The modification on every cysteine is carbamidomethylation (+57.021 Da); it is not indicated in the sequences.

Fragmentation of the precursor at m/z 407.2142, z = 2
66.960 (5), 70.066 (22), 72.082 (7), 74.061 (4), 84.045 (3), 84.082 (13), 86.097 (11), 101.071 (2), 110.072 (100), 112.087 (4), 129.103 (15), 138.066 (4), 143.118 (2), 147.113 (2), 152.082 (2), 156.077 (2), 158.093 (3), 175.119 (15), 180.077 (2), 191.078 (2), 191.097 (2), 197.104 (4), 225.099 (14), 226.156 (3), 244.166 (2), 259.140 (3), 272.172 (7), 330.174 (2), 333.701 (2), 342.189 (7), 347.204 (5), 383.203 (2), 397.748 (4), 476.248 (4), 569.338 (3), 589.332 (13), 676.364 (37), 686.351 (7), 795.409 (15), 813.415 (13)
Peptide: HSLEATR
Confidence: almost certain, 99%
Molecular formula: C33H56N12O12; Monoisotopic mass: 812.4141 Da; Precursor error: -0.3 ppm; Matched intensity: 60%; Backbone bonds with an ion: 5 of 6; From protein: Dihydropteroate synthase (folP1, A0ABY3YZT4)
Labelled peaks: {"74.061": "imm(T)", "84.045": "imm(E-H2O)", "86.097": "imm(L/I)", "110.072": "imm(H)", "112.087": "imm(R-NH3)", "158.093": "y1-NH3", "175.119": "y1", "197.104": "a2", "225.099": "b2", "259.140": "y2-NH3", "330.174": "y3-NH3", "347.204": "y3", "476.248": "y4", "589.332": "y5", "676.364": "y6"}

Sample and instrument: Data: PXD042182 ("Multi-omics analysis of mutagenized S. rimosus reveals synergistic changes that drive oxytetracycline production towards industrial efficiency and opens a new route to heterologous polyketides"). Taxon: Streptomyces rimosus subsp. rimosus. Sample conditions: material: cells. Digestion enzyme: trypsin. The experiment used Q Exactive HF as its mass spectrometer. The software merged each recognised isotope cluster into one peak at charge 1.